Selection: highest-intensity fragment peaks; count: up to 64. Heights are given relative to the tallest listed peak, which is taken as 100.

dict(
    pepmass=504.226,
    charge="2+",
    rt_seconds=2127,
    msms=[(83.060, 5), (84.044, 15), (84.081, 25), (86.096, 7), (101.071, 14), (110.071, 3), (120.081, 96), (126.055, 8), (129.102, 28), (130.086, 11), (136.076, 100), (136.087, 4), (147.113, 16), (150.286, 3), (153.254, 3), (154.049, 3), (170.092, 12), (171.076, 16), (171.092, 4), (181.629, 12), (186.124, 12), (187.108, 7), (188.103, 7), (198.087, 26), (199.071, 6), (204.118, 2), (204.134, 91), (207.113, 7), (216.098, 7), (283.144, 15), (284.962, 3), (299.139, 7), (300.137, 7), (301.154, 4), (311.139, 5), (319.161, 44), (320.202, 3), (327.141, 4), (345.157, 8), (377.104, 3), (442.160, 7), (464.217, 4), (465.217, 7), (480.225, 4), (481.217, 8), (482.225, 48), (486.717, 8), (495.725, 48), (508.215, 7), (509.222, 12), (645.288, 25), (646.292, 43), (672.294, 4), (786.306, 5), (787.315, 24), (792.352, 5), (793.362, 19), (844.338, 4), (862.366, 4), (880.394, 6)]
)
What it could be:
1. QSFYYDGK (0.99)
PTMs: none
Chemical formula: C47H62N10O15
Bond coverage: 6 of 7
What each peak is:
ion	m/z
imm(Q-NH3)	84.04
imm(K-NH3)	84.08
a1	101.07
imm(F)	120.08
y1-H2O	129.10
y1-NH3	130.09
imm(Y)	136.08
y1	147.11
y2-H2O	186.12
y2-NH3	187.11
a2	188.10
b2-H2O	198.09
b2-NH3	199.07
y2	204.13
b2	216.10
internal FY-CO	283.14
y3-H2O	301.15
internal FY	311.14
y3	319.16
b3-H2O	345.16
internal YYD	442.16
y4-H2O	464.22
y4	482.23
b4-H2O	508.22
y5	645.29
b6-H2O	786.31
y6	792.35
y7-NH3	862.37

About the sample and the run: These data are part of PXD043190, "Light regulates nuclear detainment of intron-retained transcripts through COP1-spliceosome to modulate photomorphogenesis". The biological source of the sample is Arabidopsis thaliana. Conditions of this sample: genotype: DCS1 overexpression (YFP tag); treatment: immunoprecipitation bait DCS1 (YFP tag). Proteolysis was carried out with trypsin. For these measurements the instrument was Orbitrap Fusion and fragmentation was done by HCD.